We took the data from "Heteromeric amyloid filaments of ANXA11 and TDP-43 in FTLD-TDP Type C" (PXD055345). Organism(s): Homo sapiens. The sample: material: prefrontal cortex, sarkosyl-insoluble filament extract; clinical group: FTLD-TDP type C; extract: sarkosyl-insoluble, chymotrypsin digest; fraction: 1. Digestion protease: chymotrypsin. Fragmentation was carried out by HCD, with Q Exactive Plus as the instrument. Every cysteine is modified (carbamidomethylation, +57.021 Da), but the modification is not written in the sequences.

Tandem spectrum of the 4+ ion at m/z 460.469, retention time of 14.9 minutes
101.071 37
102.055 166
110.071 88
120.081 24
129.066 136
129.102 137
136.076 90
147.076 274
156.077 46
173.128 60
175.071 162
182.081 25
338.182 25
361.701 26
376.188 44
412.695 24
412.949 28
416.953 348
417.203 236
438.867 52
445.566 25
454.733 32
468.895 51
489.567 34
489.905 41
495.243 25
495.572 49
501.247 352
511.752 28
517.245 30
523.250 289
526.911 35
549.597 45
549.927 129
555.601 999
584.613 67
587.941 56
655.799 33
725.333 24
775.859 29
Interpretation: SSPTRCQNGERVERY (0.99)
PTMs: only the fixed ones; Monoisotopic mass: 1837.8489 Da; Protein match: Cytoplasmic polyadenylation element-binding protein 3 (CPEB3, Q8NE35); Location: 425-439; Species: Homo sapiens; Neutral mass: 1837.847 Da
Peak identities: Imm-Q 101.071; Imm-E 102.055; Imm-Y 136.076; a2 147.076; b2 175.071; y1 182.081; y2 338.182; y5++ 361.701; y13++++ 416.953; y13++++ iso1 417.203; y7++ 454.733; y11+++ 489.567; y11+++ iso1 489.905; y8++ 511.752; y12+++ 523.250; y13+++ 555.601; y14+++ 584.613; y10++ 655.799; y11-NH3++ 725.333; y12-NH3++ 775.859